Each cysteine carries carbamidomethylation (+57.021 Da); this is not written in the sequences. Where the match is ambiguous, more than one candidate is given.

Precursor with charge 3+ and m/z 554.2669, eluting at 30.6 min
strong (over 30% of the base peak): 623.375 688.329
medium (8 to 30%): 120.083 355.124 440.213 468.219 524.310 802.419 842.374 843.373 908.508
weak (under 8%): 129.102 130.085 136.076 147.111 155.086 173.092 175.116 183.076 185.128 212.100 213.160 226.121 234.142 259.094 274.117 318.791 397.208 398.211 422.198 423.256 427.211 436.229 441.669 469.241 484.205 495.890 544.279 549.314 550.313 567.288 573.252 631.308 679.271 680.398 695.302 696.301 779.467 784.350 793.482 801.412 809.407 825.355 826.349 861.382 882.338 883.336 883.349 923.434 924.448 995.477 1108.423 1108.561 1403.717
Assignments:
688.329 y(6)
842.374 b(7)-18
120.083 F immonium
631.308 y(5)
695.302 b(6)-18
136.076 Y immonium
147.111 y(1)
801.412 y(7)
544.279 y(4)
484.205 b(4)-18
234.142 y(2)
129.102 y(1)-18
259.094 b(2)
397.208 y(3)
130.085 y(1)-17
Potential peptides:
1. EEDKPNFIGSFYSK (0.99)
PTMs: none | Formula: C76H109N17O25 | Monoisotopic mass: 1659.7781 Da | Precursor mass error: +0.5 ppm | Explained intensity: 39% | Bond coverage: 8 of 13 | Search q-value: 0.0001 | Measured neutral mass: 1659.779 Da | Order not shown by the fragments: D3-F7

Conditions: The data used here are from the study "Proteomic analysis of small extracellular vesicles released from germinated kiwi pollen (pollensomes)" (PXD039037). Sample organism: Actinidia chinensis. Sample details: material: extracellular vesicles from pollen; treatment: germinated pollen; medium: germination medium (10% sucrose, boric acid, calcium nitrate). Digestion enzyme: trypsin. Instrument = TripleTOF 6600.